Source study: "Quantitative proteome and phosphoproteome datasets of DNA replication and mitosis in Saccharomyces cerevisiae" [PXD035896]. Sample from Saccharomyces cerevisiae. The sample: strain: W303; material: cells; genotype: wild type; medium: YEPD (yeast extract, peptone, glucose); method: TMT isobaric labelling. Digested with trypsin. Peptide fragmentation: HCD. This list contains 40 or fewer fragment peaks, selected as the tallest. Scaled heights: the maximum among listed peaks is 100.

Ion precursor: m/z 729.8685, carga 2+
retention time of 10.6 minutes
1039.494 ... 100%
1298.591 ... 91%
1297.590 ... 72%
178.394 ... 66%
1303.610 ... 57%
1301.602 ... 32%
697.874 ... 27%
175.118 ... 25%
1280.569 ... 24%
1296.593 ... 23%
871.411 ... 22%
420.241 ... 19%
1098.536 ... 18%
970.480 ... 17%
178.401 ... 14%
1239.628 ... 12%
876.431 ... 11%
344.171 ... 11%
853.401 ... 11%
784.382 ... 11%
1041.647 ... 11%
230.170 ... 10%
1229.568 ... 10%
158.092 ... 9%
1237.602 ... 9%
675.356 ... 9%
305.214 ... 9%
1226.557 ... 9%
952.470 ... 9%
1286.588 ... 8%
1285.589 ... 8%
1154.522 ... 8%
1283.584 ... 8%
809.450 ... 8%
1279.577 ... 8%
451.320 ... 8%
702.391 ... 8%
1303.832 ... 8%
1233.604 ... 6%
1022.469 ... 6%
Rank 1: [+304.2071]-DYSNSVQWR (firm, 99%)
Modified residues: a TMTpro tag on the N-terminus
Calculated mass: 1457.7224 Da
Backbone bonds with an ion: 7 of 8
From protein: High-affinity glucose transporter HXT2 (HXT2, P23585)
Location: 219-227
Measured neutral mass: 1457.722 Da
Order not shown by the fragments: S3-N4
Matched peaks: 175.12 y1 | 675.36 y5 | 876.43 y7 | 1039.49 y8 | 420.24 b1 | 784.38 b4 | 871.41 b5 | 970.48 b6 | 1098.54 b7 | 158.09 y1-NH3 | 344.17 y2-NH3 | 1022.47 y8-NH3 | 853.40 b5-H2O | 952.47 b6-H2O | 305.21 tag ion